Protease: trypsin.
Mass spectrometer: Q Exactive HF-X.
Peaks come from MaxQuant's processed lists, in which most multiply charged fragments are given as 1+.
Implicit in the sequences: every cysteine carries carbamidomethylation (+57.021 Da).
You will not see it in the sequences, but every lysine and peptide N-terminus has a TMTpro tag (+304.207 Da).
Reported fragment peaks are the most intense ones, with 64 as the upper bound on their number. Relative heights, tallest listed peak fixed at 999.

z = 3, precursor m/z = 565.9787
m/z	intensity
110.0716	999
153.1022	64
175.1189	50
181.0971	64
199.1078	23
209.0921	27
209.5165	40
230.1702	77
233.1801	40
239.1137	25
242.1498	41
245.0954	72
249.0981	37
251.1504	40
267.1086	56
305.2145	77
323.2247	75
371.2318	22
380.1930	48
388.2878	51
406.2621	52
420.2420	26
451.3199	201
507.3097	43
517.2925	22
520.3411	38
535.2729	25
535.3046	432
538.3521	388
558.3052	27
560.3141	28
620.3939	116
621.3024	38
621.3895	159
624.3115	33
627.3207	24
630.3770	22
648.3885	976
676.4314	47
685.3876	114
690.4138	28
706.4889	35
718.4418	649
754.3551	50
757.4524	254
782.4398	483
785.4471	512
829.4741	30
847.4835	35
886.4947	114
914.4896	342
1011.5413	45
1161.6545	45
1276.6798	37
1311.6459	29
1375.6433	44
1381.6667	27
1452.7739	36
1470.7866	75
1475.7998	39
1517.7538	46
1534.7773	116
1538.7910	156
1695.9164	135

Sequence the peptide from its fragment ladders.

The precursor at m/z 565.9787, charge 3+, has a neutral mass of 1694.914 Da.

y series, read from the C-terminus, beginning at water plus a proton (19.018):
y1 451.3199: +432.3021 = K(+304.21)
y2 538.3521: +87.0322 = S
y3 685.3876: +147.0355 = M(+15.99)
y4 782.4398: +97.0522 = P
From the final y ion to the whole peptide (MH+): 913.48 = residues left unassigned

The b-ion series, read from the N-terminus, with a start of 1.007 (one proton):
b1 406.2621: +405.2548 = T with the terminal +304.21
b2 535.3046: +129.0425 = E
b3 648.3885: +113.0839 = L/I
b4 785.4471: +137.0586 = H
b5 914.4896: +129.0425 = E
b6 1011.5413: +97.0517 = P
Step from the last b ion to MH+ less water: 666.37 = residues left unassigned

This spectrum was matched to TELHEPM(+15.99)SK, which has a computed mass of 1694.916 Da. Note that the steps do not separate L from I.

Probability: 99%
Ions assigned:
imm H	110.0716
b3	648.3885
y4-CH4SO	718.4418
b4	785.4471
y4	782.4398
b2	535.3046
y2	538.3521
b5	914.4896
a4	757.4524
y1	451.3199
y3-CH4SO	621.3895
precursor	1695.9164
a3	620.3939
a5	886.4947
y3	685.3876
whole tag	305.2145
PM(+15.99) internal	245.0954
HE internal	267.1086
b1	406.2621
ELH internal	380.1930
b6	1011.5413
a2	507.3097
LH internal	251.1504
y2-H2O	520.3411
HE-H2O internal	249.0981
y5-CH4SO	847.4835
HE-CO internal	239.1137
b2-H2O	517.2925
b3-H2O	630.3770